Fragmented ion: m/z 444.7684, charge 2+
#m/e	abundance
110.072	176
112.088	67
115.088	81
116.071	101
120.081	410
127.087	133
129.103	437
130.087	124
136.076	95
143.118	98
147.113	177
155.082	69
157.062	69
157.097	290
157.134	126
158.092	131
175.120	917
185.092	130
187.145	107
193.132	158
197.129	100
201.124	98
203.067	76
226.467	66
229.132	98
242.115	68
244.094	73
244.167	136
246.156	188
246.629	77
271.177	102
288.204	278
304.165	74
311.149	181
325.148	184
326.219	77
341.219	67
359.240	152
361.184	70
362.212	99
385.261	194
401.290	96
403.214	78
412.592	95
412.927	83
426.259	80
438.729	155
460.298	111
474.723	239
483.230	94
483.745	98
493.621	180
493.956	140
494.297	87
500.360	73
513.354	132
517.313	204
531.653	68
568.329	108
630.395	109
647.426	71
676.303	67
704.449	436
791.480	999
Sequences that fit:
1. PSGFVLLR, probability 0.99
Mods: none; Molecular formula: C42H69N11O10; Precursor error: -0.7 ppm; Intensity explained: 42%; Bond coverage: 7 of 7
Fragment assignments: y1 175.120; y2 288.204; y3 401.290; y4 500.360; y5 647.426; y6 704.449; y7 791.480; b2 185.092; b3 242.115; y1-NH3 158.092; y2-NH3 271.177; y5-NH3 630.395; a2 157.097; int GFV 304.165; immonium R-NH3 112.088; immonium F 120.081

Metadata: The peptides come from proteins digested with trypsin. Ions fragmented via HCD.